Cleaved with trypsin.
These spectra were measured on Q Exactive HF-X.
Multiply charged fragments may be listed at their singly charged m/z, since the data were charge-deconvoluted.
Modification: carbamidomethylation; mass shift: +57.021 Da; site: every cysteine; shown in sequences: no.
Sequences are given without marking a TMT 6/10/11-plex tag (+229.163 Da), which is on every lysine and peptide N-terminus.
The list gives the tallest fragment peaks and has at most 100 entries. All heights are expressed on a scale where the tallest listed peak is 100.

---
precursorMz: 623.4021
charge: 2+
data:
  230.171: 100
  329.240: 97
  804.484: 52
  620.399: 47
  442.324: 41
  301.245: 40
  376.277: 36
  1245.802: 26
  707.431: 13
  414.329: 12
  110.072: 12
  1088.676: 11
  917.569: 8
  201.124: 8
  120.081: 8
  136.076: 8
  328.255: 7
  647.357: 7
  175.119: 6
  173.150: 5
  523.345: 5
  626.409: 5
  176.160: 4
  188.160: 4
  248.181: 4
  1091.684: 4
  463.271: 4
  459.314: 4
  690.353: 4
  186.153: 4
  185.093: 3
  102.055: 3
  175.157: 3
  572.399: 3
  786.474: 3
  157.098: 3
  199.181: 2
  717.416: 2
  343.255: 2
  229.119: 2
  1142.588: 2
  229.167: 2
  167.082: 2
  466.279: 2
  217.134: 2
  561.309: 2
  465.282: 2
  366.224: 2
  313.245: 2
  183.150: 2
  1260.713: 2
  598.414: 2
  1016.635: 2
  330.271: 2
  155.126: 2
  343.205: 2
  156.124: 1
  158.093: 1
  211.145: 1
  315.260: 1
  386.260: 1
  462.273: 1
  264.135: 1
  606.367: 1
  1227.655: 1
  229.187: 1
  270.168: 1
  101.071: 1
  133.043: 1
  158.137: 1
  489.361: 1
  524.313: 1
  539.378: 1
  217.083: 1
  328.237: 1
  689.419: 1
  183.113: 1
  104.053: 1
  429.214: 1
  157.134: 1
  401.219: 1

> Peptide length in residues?
A total of 7 residues.

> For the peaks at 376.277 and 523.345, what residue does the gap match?
Peak-to-peak difference 147.068; matches phenylalanine (F), residue mass 147.068.

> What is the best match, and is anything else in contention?
* VIPSPFK (confidence 98%)

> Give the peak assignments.
- tag ion, 230.171
- b_1, 329.240
- y_5, 804.484
- y_3, 620.399
- b_2, 442.324
- a_1, 301.245
- y_1, 376.277
- precursor, 1245.802
- y_4, 707.431
- a_2, 414.329
- y_6, 917.569
- imm(F), 120.081
- y_2, 523.345
- b_4, 626.409
- internal-PS, 185.093
- y_5-H2O, 786.474
- internal-PS-CO, 157.098
- internal-PS-H2O, 167.082
- internal-IP-CO, 183.150
- a_4, 598.414
- internal-IP, 211.145
- b_3, 539.378
- y_4-H2O, 689.419
- internal-PSPF, 429.214

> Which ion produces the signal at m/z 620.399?
The m/z 620.399 peak is y_3, meaning the last 3 residues (PFK), charge 1+.